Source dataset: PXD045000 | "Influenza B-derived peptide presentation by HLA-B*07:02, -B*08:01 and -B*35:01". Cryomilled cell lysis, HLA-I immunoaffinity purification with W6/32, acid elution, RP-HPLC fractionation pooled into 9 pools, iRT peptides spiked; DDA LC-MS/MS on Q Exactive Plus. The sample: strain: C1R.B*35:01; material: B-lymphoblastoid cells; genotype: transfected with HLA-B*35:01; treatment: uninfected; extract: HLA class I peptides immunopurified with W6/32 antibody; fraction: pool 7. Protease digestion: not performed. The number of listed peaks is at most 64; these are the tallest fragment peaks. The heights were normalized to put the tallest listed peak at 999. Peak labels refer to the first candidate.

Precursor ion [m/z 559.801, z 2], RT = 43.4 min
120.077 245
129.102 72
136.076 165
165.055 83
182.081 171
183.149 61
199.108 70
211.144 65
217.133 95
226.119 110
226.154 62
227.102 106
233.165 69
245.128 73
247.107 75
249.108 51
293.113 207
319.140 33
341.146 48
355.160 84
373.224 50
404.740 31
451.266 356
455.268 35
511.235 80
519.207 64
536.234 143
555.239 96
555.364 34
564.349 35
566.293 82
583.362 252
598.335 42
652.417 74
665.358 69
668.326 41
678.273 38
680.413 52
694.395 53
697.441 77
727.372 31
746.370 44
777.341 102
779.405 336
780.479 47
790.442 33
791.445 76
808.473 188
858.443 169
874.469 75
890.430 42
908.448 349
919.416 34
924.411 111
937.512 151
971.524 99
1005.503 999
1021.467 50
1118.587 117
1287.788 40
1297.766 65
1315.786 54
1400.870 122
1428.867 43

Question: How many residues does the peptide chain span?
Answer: Number of residues: 9.

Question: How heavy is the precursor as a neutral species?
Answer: Applying (m/z − 1.00728) × 2 yields 1117.587 Da.

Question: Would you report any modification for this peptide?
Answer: No, none to report.

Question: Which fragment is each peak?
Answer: 182.081 y1+ +Y, 536.234 y4+ +PQE, 746.370 y6+ +PL, 874.469 y7+ +K, 971.524 y8+ +P, 245.128 b2+ +FP, 373.224 b3+ +K, 583.362 b5+ +PL, 680.413 b6+ +P, 808.473 b7+ +Q, 404.740 b7++, 937.512 b8+ +E, 293.113 y2-H2O+, 519.207 y4-NH3+, 791.445 b7-NH3+, 217.133 a2+, 555.364 a5+, 652.417 a6+, 780.479 a7+, 1118.587 prec+, 355.160 PQE internal, 136.076 Imm-Y

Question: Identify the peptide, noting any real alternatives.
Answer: FPKPLPQEY
Confidence: 99%

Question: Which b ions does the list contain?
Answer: b2, b3, b5, b6, b7 and b8.

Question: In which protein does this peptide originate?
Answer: Leishmanolysin-like peptidase (LMLN, Q96KR4), residues 438 to 446.

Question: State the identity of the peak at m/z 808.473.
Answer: That's b7+ at m/z 808.473, in other words the first 7 residues (FPKPLPQ), charge 1+.

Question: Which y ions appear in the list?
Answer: y1, y4, y6, y7 and y8.